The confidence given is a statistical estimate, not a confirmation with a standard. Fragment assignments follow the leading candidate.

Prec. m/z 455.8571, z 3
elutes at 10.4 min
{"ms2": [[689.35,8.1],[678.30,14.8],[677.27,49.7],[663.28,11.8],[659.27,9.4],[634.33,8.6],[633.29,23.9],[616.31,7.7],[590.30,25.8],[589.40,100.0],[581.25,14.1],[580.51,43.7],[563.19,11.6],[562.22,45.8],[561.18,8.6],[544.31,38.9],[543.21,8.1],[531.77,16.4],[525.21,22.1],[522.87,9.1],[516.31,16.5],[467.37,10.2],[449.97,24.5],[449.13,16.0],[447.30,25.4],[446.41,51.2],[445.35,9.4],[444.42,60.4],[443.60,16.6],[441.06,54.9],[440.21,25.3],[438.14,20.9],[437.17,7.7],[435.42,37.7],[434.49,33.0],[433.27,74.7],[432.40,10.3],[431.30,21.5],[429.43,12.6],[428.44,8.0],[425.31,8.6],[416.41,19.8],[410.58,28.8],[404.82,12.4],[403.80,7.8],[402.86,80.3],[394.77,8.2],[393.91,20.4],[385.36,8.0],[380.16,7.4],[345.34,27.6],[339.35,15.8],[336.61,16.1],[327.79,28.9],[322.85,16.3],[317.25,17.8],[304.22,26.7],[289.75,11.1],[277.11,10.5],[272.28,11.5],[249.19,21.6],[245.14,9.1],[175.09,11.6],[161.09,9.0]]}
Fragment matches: 161.09: a1; 175.09: y1; 304.22: y2; 317.25: b2; 339.35: y5++; 345.34: b5++; 402.86: b6++; 433.27: y3; 467.37: b7++; 525.21: y8++; 531.77: b8++; 543.21: b4-H2O; 561.18: b4; 562.22: y4; 563.19: y4 iso1; 589.40: y9++; 677.27: y5; 678.30: y5 iso1; 689.35: b5
Matches:
* [Carbamidomethyl]-MKDEQDEEER (confidence 0.75)
* M[Carbamidomethyl]KDEQDEEER (confidence 0.10)
* another sequence or form (confidence 0.15)
The doubt is over which residue is modified.
Observed mass: 1364.549 Da

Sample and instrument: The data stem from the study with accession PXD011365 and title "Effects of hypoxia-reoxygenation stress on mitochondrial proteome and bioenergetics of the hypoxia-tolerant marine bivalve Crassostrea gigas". The sample derives from Magallana gigas. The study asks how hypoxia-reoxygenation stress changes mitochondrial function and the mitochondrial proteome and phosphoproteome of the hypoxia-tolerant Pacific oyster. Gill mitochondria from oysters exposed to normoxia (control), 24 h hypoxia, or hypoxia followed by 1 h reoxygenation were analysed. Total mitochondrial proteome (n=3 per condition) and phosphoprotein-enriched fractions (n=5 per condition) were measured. Enzyme: trypsin. The method of fragmentation was CID. Fragment m/z values are accurate only to about 0.5.